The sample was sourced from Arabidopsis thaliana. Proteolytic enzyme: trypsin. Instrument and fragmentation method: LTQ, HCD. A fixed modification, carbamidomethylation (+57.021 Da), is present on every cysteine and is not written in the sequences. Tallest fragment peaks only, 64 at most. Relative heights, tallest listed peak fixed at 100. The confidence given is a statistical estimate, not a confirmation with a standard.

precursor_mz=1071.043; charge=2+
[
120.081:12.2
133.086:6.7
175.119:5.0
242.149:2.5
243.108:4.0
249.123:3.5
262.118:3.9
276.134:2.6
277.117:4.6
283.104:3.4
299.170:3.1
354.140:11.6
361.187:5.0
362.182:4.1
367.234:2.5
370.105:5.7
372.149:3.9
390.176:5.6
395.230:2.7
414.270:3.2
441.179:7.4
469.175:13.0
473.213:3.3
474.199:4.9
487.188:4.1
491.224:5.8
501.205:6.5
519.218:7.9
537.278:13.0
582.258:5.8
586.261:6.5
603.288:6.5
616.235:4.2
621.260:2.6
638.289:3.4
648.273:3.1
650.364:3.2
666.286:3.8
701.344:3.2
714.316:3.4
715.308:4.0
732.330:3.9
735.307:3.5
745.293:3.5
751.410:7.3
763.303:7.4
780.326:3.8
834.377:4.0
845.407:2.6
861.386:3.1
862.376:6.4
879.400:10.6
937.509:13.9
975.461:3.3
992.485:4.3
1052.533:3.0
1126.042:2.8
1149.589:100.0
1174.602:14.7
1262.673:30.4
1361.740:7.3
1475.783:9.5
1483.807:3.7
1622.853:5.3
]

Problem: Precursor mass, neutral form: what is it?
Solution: Taking the proton mass 1.00728 off the m/z and then multiplying by 2 gives 2140.071 Da.

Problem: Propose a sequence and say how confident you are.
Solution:
* FEGGGAFNVIPDSVTIGGTFR [99%]

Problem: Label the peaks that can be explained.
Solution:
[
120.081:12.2 [imm(F)]
133.086:6.7 [?]
175.119:5.0 [y1]
242.149:2.5 [?]
243.108:4.0 [int(GGGA)]
249.123:3.5 [a2]
262.118:3.9 [int(FN)]
276.134:2.6 [int(GAF)]
277.117:4.6 [b2]
283.104:3.4 [?]
299.170:3.1 [?]
354.140:11.6 [?]
361.187:5.0 [int(FNV)]
362.182:4.1 [?]
367.234:2.5 [?]
370.105:5.7 [?]
372.149:3.9 [?]
390.176:5.6 [int(GAFN)]
395.230:2.7 [?]
414.270:3.2 [?]
441.179:7.4 [?]
469.175:13.0 [?]
473.213:3.3 [?]
474.199:4.9 [?]
487.188:4.1 [?]
491.224:5.8 [a6]
501.205:6.5 [b6-18]
519.218:7.9 [b6]
537.278:13.0 [y5]
582.258:5.8 [?]
586.261:6.5 [?]
603.288:6.5 [?]
616.235:4.2 [?]
621.260:2.6 [?]
638.289:3.4 [a7]
648.273:3.1 [b7-18]
650.364:3.2 [y6]
666.286:3.8 [b7]
701.344:3.2 [?]
714.316:3.4 [?]
715.308:4.0 [?]
732.330:3.9 [?]
735.307:3.5 [?]
745.293:3.5 [?]
751.410:7.3 [y7]
763.303:7.4 [b8-17]
780.326:3.8 [b8]
834.377:4.0 [?]
845.407:2.6 [?]
861.386:3.1 [b9-18]
862.376:6.4 [b9-17]
879.400:10.6 [b9]
937.509:13.9 [y9]
975.461:3.3 [b10-17]
992.485:4.3 [b10]
1052.533:3.0 [y10]
1126.042:2.8 [?]
1149.589:100.0 [y11]
1174.602:14.7 [?]
1262.673:30.4 [y12]
1361.740:7.3 [y13]
1475.783:9.5 [y14]
1483.807:3.7 [?]
1622.853:5.3 [y15]
]

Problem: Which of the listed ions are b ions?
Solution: b2, b6, b7, b8, b9 and b10.

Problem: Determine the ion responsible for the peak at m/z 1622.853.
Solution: That peak, m/z 1622.853, is y15: the last 15 residues (FNVIPDSVTIGGTFR), charge 1+.

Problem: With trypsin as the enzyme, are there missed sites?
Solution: None.